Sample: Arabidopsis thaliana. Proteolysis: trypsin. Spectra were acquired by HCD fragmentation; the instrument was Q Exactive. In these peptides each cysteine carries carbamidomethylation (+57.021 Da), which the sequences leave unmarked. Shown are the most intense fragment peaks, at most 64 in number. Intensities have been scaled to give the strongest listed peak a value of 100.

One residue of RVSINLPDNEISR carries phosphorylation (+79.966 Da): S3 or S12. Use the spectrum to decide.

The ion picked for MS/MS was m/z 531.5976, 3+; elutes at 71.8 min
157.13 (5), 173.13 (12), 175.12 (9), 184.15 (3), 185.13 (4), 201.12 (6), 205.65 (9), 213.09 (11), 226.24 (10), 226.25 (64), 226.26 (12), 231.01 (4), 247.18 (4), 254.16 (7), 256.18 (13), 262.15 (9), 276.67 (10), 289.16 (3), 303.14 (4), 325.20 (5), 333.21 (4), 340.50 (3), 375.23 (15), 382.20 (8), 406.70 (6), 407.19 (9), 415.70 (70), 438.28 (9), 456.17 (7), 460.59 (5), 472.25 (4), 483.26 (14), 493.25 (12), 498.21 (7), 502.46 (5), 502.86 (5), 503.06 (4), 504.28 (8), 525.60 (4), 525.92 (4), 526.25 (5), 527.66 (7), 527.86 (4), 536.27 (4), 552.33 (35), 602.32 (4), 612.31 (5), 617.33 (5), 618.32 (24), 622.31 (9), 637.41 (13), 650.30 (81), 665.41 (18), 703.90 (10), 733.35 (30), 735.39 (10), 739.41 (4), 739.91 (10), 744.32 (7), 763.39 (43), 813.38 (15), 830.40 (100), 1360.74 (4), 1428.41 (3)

The ions y7++ at 415.70, b5 at 650.30 and y7 at 830.40 fit S3 and not S12. S3 bears the modification, and the peptide is RVS[Phospho]INLPDNEISR.

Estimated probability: 0.99
Fragment annotation:
173.13  IS-CO internal
175.12  y1
201.12  IS internal
213.09  PD internal
256.18  b2
262.15  y2
276.67  b5-H3PO4++
325.20  b3-H3PO4
333.21  b6-H3PO4++
375.23  y3
382.20  b6++
406.70  y7-H2O++
407.19  y7-NH3++
415.70  y7++
438.28  b4-H3PO4
456.17  PDNE internal
472.25  y8++
504.28  y4
525.60  parent-H2O+++
525.92  parent-NH3+++
526.25  parent-NH3+++ 13C
552.33  b5-H3PO4
617.33  b11-H3PO4++
618.32  y5
622.31  a5
650.30  b5
665.41  b6-H3PO4
733.35  y6
735.39  a6
763.39  b6
813.38  y7-NH3
830.40  y7